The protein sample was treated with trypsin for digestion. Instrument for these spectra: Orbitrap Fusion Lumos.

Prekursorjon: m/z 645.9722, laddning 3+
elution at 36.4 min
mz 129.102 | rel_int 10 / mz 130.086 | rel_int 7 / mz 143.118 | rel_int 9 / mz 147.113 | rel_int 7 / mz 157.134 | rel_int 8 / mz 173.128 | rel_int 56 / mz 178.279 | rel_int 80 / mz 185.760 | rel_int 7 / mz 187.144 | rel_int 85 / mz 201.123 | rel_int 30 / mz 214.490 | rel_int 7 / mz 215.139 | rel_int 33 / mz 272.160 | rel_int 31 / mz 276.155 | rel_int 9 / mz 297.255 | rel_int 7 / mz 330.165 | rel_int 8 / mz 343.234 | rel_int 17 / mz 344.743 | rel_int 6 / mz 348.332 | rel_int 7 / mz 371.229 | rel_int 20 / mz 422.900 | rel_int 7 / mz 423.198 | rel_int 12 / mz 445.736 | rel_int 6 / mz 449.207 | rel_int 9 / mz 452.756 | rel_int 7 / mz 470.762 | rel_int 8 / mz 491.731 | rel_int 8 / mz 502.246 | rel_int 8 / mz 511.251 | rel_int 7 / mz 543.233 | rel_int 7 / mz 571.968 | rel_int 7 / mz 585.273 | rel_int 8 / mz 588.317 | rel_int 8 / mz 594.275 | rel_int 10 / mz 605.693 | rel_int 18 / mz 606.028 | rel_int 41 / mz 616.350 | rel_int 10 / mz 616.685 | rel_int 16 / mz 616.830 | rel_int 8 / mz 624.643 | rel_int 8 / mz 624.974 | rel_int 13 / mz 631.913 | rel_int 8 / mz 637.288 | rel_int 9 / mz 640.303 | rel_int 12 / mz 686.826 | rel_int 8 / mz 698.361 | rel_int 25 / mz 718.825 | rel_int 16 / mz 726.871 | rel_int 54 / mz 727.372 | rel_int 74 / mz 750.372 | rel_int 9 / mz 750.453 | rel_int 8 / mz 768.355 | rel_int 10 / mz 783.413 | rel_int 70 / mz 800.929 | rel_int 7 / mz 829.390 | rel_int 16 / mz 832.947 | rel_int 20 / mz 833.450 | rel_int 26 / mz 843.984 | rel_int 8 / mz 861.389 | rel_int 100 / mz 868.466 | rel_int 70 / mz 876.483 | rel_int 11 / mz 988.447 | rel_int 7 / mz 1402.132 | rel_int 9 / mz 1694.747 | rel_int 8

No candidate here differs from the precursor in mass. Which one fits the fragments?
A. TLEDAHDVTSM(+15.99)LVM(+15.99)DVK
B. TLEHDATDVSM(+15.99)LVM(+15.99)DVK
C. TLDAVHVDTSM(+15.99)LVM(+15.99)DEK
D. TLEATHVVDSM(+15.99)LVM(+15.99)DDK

C, TLDAVHVDTSM(+15.99)LVM(+15.99)DEK. b and y ions matched to peaks: 4 for A, 5 for B, 10 for C and 4 for D.

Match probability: 0.99
Ion assignments: y1-H2O 129.102; y1-NH3 130.086; y1 147.113; a2 187.144; b2 215.139; y2 276.155; b3 330.165; internal DAVH 423.198; y7 2+ 449.207; b10-H2O 2+ 511.251; p-CH4SO 3+ 624.643; p-CH4SO 3+ isotope 624.974; y5 637.288; p-NH3 3+ 640.303; y12-CH4SO 2+ 686.826; y12 2+ 718.825; y6 750.372; y13 2+ 768.355; y15-CH4SO 2+ 829.390; y15 2+ 861.389